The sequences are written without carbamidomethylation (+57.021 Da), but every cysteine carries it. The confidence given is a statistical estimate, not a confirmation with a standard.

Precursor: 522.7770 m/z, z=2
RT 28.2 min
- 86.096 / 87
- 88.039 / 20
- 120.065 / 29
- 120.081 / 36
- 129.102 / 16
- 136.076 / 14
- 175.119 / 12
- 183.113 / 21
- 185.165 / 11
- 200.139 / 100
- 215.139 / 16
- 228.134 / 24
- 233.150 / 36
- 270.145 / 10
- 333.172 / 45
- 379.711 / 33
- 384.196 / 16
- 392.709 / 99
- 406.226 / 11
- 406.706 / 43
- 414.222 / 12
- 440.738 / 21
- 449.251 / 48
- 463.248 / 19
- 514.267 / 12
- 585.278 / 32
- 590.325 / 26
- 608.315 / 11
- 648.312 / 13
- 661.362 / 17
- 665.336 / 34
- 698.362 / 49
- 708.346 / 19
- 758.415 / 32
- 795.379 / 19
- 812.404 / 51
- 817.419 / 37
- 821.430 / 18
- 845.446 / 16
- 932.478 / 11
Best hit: NLKDHGFLT (0.99)
Modifications: none | Calculated monoisotopic mass: 1043.5400 Da | Precursor mass error: -0.5 ppm | Intensity explained: 54% | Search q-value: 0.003 | Cleavage: one end was not made by the enzyme | Order not fixed by the main ion series: N1-L2, K3-H5
Assignments: 86.096 [L/I immonium] | 88.039 [D immonium] | 120.065 [y1] | 120.081 [F immonium] | 200.139 [a2] | 215.139 [y2-H2O] | 228.134 [b2] | 233.150 [y2] | 333.172 [b6²⁺] | 406.706 [b7²⁺] | 463.248 [b8²⁺] | 514.267 [precursor-NH3²⁺] | 608.315 [b5] | 648.312 [b6-NH3] | 665.336 [b6] | 795.379 [b7-NH3] | 812.404 [b7] | 817.419 [y7]

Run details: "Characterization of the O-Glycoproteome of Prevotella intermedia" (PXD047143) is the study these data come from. Organism: Prevotella intermedia ATCC 25611 = DSM 20706. Digest: trypsin. MS used: Orbitrap Fusion Lumos.